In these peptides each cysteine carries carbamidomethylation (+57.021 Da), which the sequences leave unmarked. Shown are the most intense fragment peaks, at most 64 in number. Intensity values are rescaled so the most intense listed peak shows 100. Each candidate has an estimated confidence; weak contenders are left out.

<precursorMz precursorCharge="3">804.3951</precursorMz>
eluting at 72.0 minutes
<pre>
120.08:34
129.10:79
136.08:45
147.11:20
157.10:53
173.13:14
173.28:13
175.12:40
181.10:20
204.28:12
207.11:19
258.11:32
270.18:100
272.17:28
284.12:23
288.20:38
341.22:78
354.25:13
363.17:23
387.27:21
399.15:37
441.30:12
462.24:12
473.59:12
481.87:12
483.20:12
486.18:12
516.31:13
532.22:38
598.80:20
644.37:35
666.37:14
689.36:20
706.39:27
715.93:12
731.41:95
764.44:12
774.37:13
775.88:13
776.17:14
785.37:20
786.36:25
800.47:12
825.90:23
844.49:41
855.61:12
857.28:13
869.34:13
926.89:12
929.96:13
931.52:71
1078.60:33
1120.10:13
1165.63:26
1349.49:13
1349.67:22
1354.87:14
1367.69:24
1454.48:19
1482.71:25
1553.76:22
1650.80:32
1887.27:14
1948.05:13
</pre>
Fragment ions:
| m/z | ion |
|---|---|
| 175.12 | y1 +R |
| 288.20 | y2 +L |
| 387.27 | y3 +V |
| 516.31 | y4 +E |
| 644.37 | y5 +Q |
| 731.41 | y6 +S |
| 844.49 | y7 +L |
| 931.52 | y8 +S |
| 1078.60 | y9 +F |
| 1165.63 | y10 +S |
| 1367.69 | y12 +DS |
| 1482.71 | y13 +D |
| 1553.76 | y14 +A |
| 1650.80 | y15 +P |
| 825.90 | y15++ |
| 157.10 | b1 +(carb)-L |
| 270.18 | b2 +I |
| 341.22 | b3 +A |
| 1349.67 | y12-H2O |
| 129.10 | a1 |
| 258.11 | internal-QE |
| 284.12 | internal-PAD |
| 363.17 | internal-AYQ |
| 399.15 | internal-PADD |
| 486.18 | internal-PADDS |
| 120.08 | F immonium |
| 136.08 | Y immonium |
Best candidate: (carb)-LIAYQEPADDSSFSLSQEVLR
Posterior probability: 0.99
Formula: C105H163N27O38
Calculated mass: 2410.1652 Da
Matched intensity: 65%
Backbone bonds with an ion: 17 of 20
From protein: Stimulator of interferon genes protein (STING1, Q86WV6)
Residues whose order the peaks leave open: Y4-E6, D10-S11

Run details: The sample under study is from Homo sapiens. Experimental condition: clinical group: histologically normal; time: adult; material: CD4+ T cells; extract: basic reversed-phase peptide fractionation; method: basic reversed-phase fractionation, LTQ Orbitrap Elite; fraction: 09. The peptides come from proteins digested with trypsin. For these spectra the fragmentation method was HCD.